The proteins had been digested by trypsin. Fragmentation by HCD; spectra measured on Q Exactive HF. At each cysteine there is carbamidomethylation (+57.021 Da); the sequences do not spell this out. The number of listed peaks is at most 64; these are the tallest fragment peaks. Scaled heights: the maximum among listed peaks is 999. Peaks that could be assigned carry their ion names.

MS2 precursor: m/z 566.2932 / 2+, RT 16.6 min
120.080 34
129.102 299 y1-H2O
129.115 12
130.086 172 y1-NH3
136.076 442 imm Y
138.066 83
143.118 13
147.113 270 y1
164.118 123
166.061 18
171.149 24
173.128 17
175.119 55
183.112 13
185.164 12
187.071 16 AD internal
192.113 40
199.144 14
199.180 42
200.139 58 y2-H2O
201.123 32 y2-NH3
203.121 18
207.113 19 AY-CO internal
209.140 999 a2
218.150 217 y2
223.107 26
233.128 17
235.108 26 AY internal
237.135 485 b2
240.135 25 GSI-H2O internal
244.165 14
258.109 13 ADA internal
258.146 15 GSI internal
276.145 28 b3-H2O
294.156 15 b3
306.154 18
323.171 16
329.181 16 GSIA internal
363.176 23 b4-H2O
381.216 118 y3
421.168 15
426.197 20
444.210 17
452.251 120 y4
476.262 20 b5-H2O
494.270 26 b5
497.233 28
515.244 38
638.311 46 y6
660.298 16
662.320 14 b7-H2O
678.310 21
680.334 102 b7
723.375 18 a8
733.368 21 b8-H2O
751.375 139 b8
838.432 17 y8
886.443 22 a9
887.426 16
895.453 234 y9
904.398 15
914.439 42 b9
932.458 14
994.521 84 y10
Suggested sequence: HVGSIADAYAK
Probability correct: 0.99
Other contenders: -
PTMs: none; Precursor mass error: -0.2 ppm; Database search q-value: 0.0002; Precursor neutral mass: 1130.572 Da